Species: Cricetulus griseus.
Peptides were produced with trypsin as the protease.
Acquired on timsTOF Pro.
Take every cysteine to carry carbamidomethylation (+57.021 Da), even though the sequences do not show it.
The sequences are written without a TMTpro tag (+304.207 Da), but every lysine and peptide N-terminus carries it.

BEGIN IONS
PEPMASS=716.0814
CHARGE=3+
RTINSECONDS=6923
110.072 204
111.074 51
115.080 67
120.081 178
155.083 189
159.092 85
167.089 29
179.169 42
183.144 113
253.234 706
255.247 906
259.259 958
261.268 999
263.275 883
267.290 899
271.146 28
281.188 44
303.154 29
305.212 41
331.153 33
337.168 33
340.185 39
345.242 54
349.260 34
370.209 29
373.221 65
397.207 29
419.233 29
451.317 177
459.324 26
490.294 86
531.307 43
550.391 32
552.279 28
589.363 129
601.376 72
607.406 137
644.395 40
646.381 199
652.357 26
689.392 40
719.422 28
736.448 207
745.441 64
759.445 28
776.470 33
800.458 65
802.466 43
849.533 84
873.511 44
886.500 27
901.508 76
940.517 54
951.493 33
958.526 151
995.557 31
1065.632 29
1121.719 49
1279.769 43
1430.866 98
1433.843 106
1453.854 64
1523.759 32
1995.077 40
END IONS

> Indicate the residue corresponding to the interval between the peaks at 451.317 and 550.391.
Taking the difference yields 99.074, in agreement with valine (V), residue mass 99.068.

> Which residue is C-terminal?
K, that is, lysine.

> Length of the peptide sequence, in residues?
The peptide has 16 residues.

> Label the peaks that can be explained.
305.21 tag ion, 451.32 y1, 490.29 b2, 550.39 y2, 589.36 b3, 607.41 y3, 646.38 b4, 719.42 y4-NH3, 736.45 y4, 800.46 b6, 849.53 y5, 873.51 a7, 901.51 b7, 940.52 b8-H2O, 958.53 b8

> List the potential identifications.
GQVGPGTGPLELEGVK (almost certain, 99%)